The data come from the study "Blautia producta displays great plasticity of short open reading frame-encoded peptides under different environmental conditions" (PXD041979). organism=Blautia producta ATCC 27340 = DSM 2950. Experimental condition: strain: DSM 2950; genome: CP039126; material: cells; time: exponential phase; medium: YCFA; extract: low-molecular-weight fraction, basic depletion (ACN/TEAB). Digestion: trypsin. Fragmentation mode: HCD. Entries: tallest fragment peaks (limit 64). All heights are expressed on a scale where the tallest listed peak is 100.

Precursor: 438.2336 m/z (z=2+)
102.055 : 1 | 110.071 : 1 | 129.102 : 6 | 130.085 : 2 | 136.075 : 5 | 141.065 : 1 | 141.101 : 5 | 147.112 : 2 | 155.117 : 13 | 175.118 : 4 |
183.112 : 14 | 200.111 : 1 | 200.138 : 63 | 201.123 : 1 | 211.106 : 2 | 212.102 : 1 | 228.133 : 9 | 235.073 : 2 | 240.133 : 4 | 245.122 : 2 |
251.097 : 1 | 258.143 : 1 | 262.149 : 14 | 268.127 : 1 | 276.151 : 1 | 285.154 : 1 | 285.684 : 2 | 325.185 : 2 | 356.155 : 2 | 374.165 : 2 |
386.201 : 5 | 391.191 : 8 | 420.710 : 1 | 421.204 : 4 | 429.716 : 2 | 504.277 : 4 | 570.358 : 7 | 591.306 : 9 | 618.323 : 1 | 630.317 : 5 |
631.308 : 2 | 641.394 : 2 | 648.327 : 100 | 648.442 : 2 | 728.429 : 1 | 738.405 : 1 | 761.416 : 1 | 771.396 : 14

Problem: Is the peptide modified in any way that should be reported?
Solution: The answer is no.

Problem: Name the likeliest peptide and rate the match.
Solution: NIGSIESR 0.99

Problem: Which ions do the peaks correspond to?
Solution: 102.055: immonium E, 175.118: y1, 183.112: internal SI-H2O, 200.138: a2, 201.123: internal SI, 211.106: b2-NH3, 228.133: b2, 240.133: internal IGS-H2O, 245.122: y2-NH3, 258.143: internal IGS, 262.149: y2, 268.127: b3-NH3, 285.154: b3, 374.165: y3-NH3, 391.191: y3, 429.716: precursor-NH3++, 504.277: y4, 591.306: y5, 630.317: y6-H2O, 648.327: y6, 761.416: y7

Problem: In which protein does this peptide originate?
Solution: Nucleoid-associated protein (GXM18_00055, A0ABX6J1Z1), residues 334 to 341.